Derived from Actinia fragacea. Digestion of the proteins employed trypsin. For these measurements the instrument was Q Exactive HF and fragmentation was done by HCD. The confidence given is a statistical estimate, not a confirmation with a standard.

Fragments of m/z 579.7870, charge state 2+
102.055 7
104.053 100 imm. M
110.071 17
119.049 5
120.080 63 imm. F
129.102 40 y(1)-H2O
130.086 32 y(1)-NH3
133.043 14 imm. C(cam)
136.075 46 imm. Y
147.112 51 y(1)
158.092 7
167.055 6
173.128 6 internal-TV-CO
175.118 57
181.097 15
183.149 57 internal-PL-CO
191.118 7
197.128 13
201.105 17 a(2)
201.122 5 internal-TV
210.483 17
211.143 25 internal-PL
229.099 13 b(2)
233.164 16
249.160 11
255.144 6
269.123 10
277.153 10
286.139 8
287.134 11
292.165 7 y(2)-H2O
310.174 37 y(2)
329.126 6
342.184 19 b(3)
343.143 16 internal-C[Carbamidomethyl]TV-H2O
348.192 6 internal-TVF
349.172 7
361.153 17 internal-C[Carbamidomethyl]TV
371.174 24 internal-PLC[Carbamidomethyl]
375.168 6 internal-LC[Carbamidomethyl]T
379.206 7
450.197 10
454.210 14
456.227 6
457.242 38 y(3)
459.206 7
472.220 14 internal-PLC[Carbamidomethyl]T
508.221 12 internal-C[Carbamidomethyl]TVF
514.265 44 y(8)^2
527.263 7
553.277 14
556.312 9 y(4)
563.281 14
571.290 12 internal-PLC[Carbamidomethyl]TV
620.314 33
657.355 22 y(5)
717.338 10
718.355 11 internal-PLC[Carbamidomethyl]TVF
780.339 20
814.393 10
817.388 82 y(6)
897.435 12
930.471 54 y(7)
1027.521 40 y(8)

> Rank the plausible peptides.
1. MPLC[Carbamidomethyl]TVFYK | 0.99